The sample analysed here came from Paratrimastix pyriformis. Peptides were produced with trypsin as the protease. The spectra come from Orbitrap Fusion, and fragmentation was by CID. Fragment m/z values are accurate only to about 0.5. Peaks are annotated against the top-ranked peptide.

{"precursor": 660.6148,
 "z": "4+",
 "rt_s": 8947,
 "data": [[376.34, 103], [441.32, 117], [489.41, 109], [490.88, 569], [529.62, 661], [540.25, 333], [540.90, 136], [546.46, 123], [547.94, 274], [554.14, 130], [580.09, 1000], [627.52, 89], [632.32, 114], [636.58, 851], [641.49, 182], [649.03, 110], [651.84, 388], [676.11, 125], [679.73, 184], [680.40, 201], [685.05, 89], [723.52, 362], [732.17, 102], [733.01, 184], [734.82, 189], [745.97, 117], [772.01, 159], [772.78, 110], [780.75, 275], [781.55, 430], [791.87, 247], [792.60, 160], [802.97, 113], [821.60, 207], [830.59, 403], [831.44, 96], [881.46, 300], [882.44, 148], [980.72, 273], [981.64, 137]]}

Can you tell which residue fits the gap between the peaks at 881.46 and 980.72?
The peaks are 99.26 apart, matching valine (V) with residue mass 99.07.

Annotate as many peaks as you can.
- 529.62: y7 2+
- 580.09: y8 2+
- 636.58: y9 2+
- 641.49: b9 2+
- 676.11: b10-H2O 2+
- 685.05: b10 2+
- 723.52: y11 2+
- 830.59: y13 2+
- 881.46: b5
- 882.44: b5 isotope
- 980.72: b6
- 981.64: b6 isotope

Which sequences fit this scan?
[TMT6plex]-ELFDFVVDSSITPDK[TMT6plex]LEAR (99%)